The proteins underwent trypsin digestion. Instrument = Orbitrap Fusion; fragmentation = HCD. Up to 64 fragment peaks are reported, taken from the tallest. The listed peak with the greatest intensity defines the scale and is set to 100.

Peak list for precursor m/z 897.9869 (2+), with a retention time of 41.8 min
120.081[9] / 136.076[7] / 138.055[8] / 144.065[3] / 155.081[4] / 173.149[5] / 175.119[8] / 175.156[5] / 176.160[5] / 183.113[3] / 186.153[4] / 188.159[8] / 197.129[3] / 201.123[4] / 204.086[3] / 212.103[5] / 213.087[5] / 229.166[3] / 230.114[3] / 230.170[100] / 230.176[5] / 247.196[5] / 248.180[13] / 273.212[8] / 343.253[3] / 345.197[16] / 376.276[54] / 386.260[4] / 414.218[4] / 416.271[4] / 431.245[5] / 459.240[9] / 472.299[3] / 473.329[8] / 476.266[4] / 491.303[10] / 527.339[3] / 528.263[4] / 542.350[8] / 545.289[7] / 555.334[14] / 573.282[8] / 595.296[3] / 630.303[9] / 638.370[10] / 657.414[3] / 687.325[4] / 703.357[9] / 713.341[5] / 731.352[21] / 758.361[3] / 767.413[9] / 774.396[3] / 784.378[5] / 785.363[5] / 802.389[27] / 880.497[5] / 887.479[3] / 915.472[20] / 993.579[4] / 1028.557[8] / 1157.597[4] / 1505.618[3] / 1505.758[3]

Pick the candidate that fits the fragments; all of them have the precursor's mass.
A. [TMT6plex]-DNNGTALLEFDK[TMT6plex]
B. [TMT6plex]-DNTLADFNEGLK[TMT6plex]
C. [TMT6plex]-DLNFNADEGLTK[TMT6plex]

Answer: A
In terms of matched b and y ions, the counts are 15 for A, 3 for B and 2 for C.

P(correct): 99%
Peaks accounted for: 120.081 Imm-F, 212.103 internal GTA-H2O, 230.114 internal GTA, 230.170 intact tag, 345.197 b1, 376.276 y1, 431.245 a2, 459.240 b2, 491.303 y2, 545.289 a3, 573.282 b3, 630.303 b4, 638.370 y3, 703.357 a5, 713.341 b5-H2O, 731.352 b5, 767.413 y4, 774.396 a6, 784.378 b6-H2O, 785.363 b6-NH3, 802.389 b6, 880.497 y5, 887.479 a7, 915.472 b7, 993.579 y6, 1028.557 b8, 1157.597 b9